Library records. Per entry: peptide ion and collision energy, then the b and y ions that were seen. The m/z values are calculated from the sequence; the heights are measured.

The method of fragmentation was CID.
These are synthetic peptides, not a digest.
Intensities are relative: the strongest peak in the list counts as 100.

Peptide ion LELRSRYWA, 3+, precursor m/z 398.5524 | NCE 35
	243.134 (22) b2
	256.663 (2) b4^2
	276.134 (1) y2
	298.153 (1) y4^2
	300.179 (1) b5^2
	341.669 (1) y5^2
	356.218 (1) b3
	378.230 (5) b6^2
	419.720 (6) y6^2
	439.198 (1) y3
	476.262 (100) y7^2
	512.319 (1) b4
	540.783 (95) y8^2
	552.801 (65) b8^2
	595.299 (1) y4
	599.351 (1) b5
	682.331 (1) y5
	755.452 (1) b6
	918.516 (1) b7

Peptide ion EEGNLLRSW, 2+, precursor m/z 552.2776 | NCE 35
	205.097 (13) y1
	259.092 (4) b2
	281.161 (1) y4^2
	292.129 (41) y2
	316.114 (1) b3
	337.703 (1) y5^2
	423.235 (5) y7^2
	430.157 (6) b4
	448.230 (100) y3
	450.233 (3) b8^2
	487.756 (1) y8^2
	543.241 (31) b5
	561.314 (93) y4
	656.325 (6) b6
	674.398 (28) y5
	788.441 (3) y6
	812.426 (13) b7
	845.463 (16) y7
	899.458 (13) b8
	974.505 (1) y8

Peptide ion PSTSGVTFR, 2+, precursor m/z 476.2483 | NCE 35
	175.119 (3) y1
	185.092 (22) b2
	286.140 (6) b3
	290.166 (1) y5^2
	322.187 (6) y2
	333.682 (1) y6^2
	373.172 (8) b4
	384.206 (3) y7^2
	423.235 (27) y3
	427.722 (1) y8^2
	430.193 (3) b5
	522.303 (17) y4
	529.262 (9) b6
	579.325 (48) y5
	630.309 (2) b7
	666.357 (54) y6
	767.405 (100) y7
	777.378 (4) b8
	854.437 (46) y8

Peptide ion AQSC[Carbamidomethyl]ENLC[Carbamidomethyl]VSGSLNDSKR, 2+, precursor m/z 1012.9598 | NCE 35
	287.135 (1) b3
	303.214 (1) y2
	390.246 (25) y3
	447.166 (1) b4
	482.246 (2) y9^2
	505.273 (8) y4
	576.208 (4) b5
	611.796 (1) y11^2
	619.316 (15) y5
	668.338 (2) y12^2
	690.251 (3) b6
	725.359 (5) y13^2
	732.400 (12) y6
	789.881 (2) y14^2
	803.335 (15) b7
	819.432 (13) y7
	869.896 (15) y15^2
	876.453 (43) y8
	913.412 (61) y16^2
	963.366 (100) b8
	963.485 (100) y9
	977.441 (7) y17^2
	1062.434 (41) b9
	1062.554 (41) y10
	1149.466 (3) b10
	1206.488 (5) b11
	1222.584 (62) y11
	1293.520 (2) b12
	1335.669 (19) y12
	1406.604 (2) b13
	1449.711 (17) y13
	1520.647 (2) b14
	1578.754 (5) y14
	1635.674 (11) b15
	1722.706 (1) b16
	1738.785 (1) y15
	1825.817 (3) y16
	1850.801 (2) b17

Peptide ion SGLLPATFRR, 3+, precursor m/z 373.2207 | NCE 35
	145.061 (13) b2
	166.114 (1) y2^2
	175.119 (5) y1
	239.648 (1) y3^2
	258.145 (35) b3
	290.172 (2) y4^2
	325.690 (14) y5^2
	331.220 (1) y2
	371.229 (1) b4
	374.217 (1) y6^2
	430.759 (100) y7^2
	468.282 (1) b5
	472.272 (1) b9^2
	478.288 (1) y3
	487.301 (82) y8^2
	515.811 (25) y9^2
	539.319 (1) b6
	579.336 (1) y4
	640.366 (1) b7
	650.373 (1) y5
	747.426 (1) y6
	860.510 (1) y7

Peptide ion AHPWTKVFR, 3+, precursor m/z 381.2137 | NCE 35
	161.597 (1) y2^2
	175.119 (1) y1
	209.103 (20) b2
	211.132 (1) y3^2
	275.179 (1) y4^2
	297.145 (1) b5^2
	306.156 (1) b3
	322.187 (1) y2
	325.703 (1) y5^2
	361.193 (1) b6^2
	410.727 (1) b7^2
	418.742 (1) y6^2
	421.256 (3) y3
	467.269 (100) y7^2
	484.261 (1) b8^2
	492.235 (1) b4
	535.798 (1) y8^2
	549.351 (1) y4
	593.283 (1) b5
	650.398 (2) y5
	721.378 (1) b6
	836.478 (1) y6
	933.531 (1) y7

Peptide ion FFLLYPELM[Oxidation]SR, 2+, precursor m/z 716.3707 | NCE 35
	262.151 (1) y2
	295.144 (10) b2
	326.160 (1) y5^2
	374.687 (3) y6^2
	408.228 (22) b3
	409.186 (4) y3
	456.218 (2) y7^2
	512.760 (1) y8^2
	521.312 (16) b4
	522.270 (3) y4
	569.302 (7) y9^2
	642.836 (1) y10^2
	651.313 (1) y5
	684.376 (57) b5
	748.366 (100) y6
	781.428 (1) b6
	910.471 (1) b7
	911.429 (54) y7
	1023.555 (1) b8
	1024.513 (16) y8
	1137.597 (7) y9
	1170.590 (1) b9
	1257.622 (1) b10
	1284.666 (1) y10

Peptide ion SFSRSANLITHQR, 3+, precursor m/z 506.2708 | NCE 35
	175.119 (3) y1
	220.622 (5) y3^2
	235.108 (3) b2
	271.146 (10) y4^2
	283.140 (1) b5^2
	303.178 (10) y2
	318.659 (2) b6^2
	322.140 (1) b3
	327.688 (10) y5^2
	375.680 (4) b7^2
	384.230 (6) y6^2
	432.222 (16) b8^2
	440.236 (23) y3
	441.251 (7) y7^2
	478.241 (19) b4
	488.764 (10) b9^2
	520.286 (1) y9^2
	539.288 (8) b10^2
	541.284 (100) y4
	565.273 (1) b5
	598.336 (5) y10^2
	607.817 (3) b11^2
	636.310 (8) b6
	641.852 (23) y11^2
	654.368 (19) y5
	671.847 (6) b12^2
	715.387 (3) y12^2
	750.353 (15) b7
	767.452 (3) y6
	863.437 (35) b8
	881.495 (1) y7
	976.521 (6) b9
	1077.569 (2) b10

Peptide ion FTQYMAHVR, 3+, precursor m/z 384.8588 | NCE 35
	175.119 (19) y1
	206.127 (5) y3^2
	241.645 (4) y4^2
	249.123 (45) b2
	274.187 (7) y2
	307.166 (9) y5^2
	377.182 (54) b3
	388.697 (2) y6^2
	411.246 (7) y3
	440.195 (2) b7^2
	452.727 (89) y7^2
	482.283 (20) y4
	503.250 (100) y8^2
	540.245 (4) b4
	613.324 (7) y5
	671.286 (31) b5
	742.323 (1) b6
	776.387 (3) y6

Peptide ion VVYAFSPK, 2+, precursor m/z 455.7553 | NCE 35
	147.113 (1) y1
	199.144 (24) b2
	244.166 (1) y2
	275.155 (1) y5^2
	331.198 (3) y3
	356.687 (4) y6^2
	362.207 (3) b3
	406.221 (1) y7^2
	433.245 (4) b4
	478.266 (6) y4
	549.303 (7) y5
	580.313 (2) b5
	667.345 (1) b6
	712.366 (100) y6
	764.398 (1) b7
	811.435 (2) y7

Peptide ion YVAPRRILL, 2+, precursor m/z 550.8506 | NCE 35
	245.186 (12) y2
	263.139 (100) b2
	294.169 (1) b5^2
	334.176 (23) b3
	358.270 (17) y3
	372.219 (92) b6^2
	384.266 (47) y6^2
	419.785 (62) y7^2
	428.761 (83) b7^2
	431.229 (2) b4
	469.319 (15) y8^2
	485.303 (87) b8^2
	514.371 (33) y4
	587.330 (12) b5
	670.472 (2) y5
	743.431 (7) b6
	767.525 (15) y6
	838.562 (13) y7
	856.515 (2) b7
	937.631 (1) y8
	969.599 (1) b8

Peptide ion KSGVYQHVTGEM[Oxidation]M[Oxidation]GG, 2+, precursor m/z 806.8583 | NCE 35
	273.156 (1) b3
	280.096 (5) y3
	372.224 (6) b4
	427.132 (17) y4
	529.275 (1) b10^2
	535.287 (10) b5
	556.174 (2) y5
	593.796 (4) b11^2
	613.196 (21) y6
	621.250 (4) y11^2
	663.346 (24) b6
	667.314 (15) b12^2
	699.295 (6) y13^2
	714.243 (62) y7
	740.832 (40) b13^2
	742.811 (61) y14^2
	769.342 (19) b14^2
	800.405 (10) b7
	813.312 (3) y8
	899.473 (100) b8
	950.371 (40) y9
	1000.521 (49) b9
	1057.542 (9) b10
	1078.429 (5) y10
	1186.585 (34) b11
	1241.493 (18) y11
	1333.620 (12) b12
	1340.561 (1) y12
	1397.582 (6) y13
	1484.615 (6) y14

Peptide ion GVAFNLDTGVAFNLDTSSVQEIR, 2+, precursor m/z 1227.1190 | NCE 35
	417.246 (4) y3
	489.246 (2) b5
	545.304 (18) y4
	602.330 (5) b6
	631.323 (1) y11^2
	644.373 (8) y5
	704.857 (1) y12^2
	717.357 (6) b7
	731.405 (19) y6
	740.376 (1) y13^2
	818.404 (34) b8
	818.420 (34) y15^2
	818.437 (34) y7
	875.426 (6) b9
	919.484 (33) y8
	926.458 (1) y17^2
	974.494 (29) b10
	983.000 (3) y18^2
	1034.511 (45) y9
	1040.021 (4) y19^2
	1045.531 (16) b11
	1113.556 (14) y20^2
	1147.595 (26) y10
	1192.600 (20) b12
	1198.608 (1) y22^2
	1261.638 (57) y11
	1306.643 (6) b13
	1408.707 (57) y12
	1419.727 (12) b14
	1479.744 (100) y13
	1534.754 (10) b15
	1578.812 (9) y14
	1635.801 (26) b16
	1635.834 (26) y15
	1722.833 (4) b17
	1736.881 (18) y16
	1809.865 (3) b18
	1851.908 (18) y17
	1908.934 (4) b19
	1964.992 (4) y18